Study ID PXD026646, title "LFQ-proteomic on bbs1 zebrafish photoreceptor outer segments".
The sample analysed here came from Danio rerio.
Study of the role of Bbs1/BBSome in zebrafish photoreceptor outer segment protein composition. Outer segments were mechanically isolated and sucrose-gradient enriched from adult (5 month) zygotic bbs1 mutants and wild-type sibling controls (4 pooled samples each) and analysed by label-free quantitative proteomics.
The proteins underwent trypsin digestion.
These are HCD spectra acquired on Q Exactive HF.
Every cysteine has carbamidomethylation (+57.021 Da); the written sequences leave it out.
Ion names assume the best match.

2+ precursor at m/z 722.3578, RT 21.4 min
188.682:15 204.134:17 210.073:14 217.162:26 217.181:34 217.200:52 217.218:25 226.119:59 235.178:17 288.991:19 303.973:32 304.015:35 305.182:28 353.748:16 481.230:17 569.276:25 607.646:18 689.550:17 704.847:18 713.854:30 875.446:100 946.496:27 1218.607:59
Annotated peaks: y9 = 875.446 | y14 = 1218.607 | b2 = 226.119 | y3 = 305.182 | y10 = 946.496 | b7 = 569.276 | y2 = 204.134
Putative peptide: PQGGSAAPASESVTGK (90%)
Modified residues: none; Elemental formula: C59H98N18O24; Monoisotopic mass: 1442.7001 Da; Precursor mass error: +0.6 ppm; Intensity explained: 45%; Backbone bonds with an ion: 5 of 15; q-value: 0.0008; Protein match: Protein piccolo isoform X1 (pcloa, A0AC58J9N3); Position in protein: 567-582; Precursor neutral mass: 1442.701 Da; Stretches of unproven order: P1-Q2, G3-A6, P8-V13, G15-K16